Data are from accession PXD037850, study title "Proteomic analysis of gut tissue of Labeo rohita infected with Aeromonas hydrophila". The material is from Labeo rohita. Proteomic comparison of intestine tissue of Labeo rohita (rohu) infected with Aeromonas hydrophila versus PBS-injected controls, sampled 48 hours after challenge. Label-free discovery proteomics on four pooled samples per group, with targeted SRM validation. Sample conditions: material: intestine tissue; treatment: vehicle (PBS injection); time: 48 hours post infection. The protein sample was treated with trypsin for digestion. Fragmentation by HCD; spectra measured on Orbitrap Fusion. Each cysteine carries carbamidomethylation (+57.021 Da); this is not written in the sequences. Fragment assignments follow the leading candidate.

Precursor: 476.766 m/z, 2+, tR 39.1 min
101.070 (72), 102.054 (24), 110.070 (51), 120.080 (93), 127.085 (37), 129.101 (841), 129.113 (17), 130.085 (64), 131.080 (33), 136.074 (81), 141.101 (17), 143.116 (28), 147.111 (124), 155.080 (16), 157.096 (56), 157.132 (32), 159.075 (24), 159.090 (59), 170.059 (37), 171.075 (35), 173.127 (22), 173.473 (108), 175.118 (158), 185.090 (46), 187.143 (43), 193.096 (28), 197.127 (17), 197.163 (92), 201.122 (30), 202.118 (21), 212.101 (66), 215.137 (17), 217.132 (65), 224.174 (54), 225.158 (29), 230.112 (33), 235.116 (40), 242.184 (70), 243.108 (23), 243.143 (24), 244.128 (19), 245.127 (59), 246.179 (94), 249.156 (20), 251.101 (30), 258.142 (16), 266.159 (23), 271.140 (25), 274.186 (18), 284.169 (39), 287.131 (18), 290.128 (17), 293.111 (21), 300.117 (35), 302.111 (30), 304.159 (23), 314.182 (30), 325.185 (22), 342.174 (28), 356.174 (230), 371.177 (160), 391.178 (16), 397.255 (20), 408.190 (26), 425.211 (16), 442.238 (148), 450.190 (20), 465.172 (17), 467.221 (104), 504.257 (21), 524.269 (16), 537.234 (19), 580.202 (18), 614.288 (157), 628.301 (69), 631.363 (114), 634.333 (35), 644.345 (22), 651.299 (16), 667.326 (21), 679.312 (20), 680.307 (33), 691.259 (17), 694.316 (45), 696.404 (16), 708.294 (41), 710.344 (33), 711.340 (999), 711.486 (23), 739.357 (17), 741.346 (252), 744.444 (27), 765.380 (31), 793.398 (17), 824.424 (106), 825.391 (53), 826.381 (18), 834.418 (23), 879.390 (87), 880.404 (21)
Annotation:
175.118,y1
304.159,y2
467.221,y3
614.288,y4
711.340,y5
356.174,y5^2
824.424,y6
242.184,b2
325.185,b5^2
287.131,y2-NH3
450.190,y3-NH3
694.316,y5-NH3
224.174,b2-H2O
225.158,b2-NH3
408.190,internal PFY
102.054,imm(E)
120.080,imm(F)
129.113,imm(R)
136.074,imm(Y)
ID: KLPFYER
Estimated probability: 0.99
Other contenders: none close
Modified residues: none
Elemental formula: C46H69N11O11
Theoretical neutral mass: 951.5178 Da
Matched intensity: 35%
Backbone bonds with an ion: 6 of 6
From protein: Aquaporin-8-like protein (ROHU_033892, A0A498L8T1)
Species: Labeo rohita
Neutral mass: 951.517 Da